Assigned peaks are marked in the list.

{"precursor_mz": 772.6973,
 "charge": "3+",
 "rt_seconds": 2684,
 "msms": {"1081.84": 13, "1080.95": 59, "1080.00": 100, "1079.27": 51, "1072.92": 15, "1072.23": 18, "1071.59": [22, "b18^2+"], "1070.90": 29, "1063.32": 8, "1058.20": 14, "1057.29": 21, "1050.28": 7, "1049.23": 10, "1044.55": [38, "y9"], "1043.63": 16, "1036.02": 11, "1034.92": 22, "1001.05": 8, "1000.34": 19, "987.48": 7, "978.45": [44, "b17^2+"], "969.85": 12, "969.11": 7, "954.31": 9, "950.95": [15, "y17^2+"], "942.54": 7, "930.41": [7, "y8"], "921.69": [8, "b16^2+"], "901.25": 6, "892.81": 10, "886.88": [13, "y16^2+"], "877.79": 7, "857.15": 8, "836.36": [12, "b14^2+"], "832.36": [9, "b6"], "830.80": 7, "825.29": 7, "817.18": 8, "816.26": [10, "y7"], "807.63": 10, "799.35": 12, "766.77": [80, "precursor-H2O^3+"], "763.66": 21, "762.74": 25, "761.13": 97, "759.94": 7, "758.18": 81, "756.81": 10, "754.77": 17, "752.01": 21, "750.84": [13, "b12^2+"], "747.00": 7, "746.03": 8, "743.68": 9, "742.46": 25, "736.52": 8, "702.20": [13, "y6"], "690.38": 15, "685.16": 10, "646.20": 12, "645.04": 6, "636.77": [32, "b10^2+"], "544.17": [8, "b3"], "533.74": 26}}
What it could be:
- [TMT6plex]-SVQSSNSTTENNNGLGNWR plus a sodium ion in place of a proton (+21.982 Da), site not determined (prob. 90%)
Protein match: Trinucleotide repeat-containing gene 6B protein (TNRC6B, Q9UPQ9)
Protein positions: 267-285
Organism: Homo sapiens
Measured neutral mass: 2315.070 Da

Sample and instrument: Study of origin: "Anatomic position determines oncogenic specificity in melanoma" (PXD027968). In terms of species, the sample is from Homo sapiens. Conditions of this sample: strain: WM3918; material: melanoma cells; genotype: CRKL overexpression; extract: anti-V5 immunoprecipitation; multiplexed groups: V5-tagged CRKL bait (6 replicates) and untagged CRKL control (5 replicates). Digestion enzyme: trypsin. Note that the data were acquired on Orbitrap Fusion Lumos with CID fragmentation. Fragment m/z values are accurate only to about 0.5.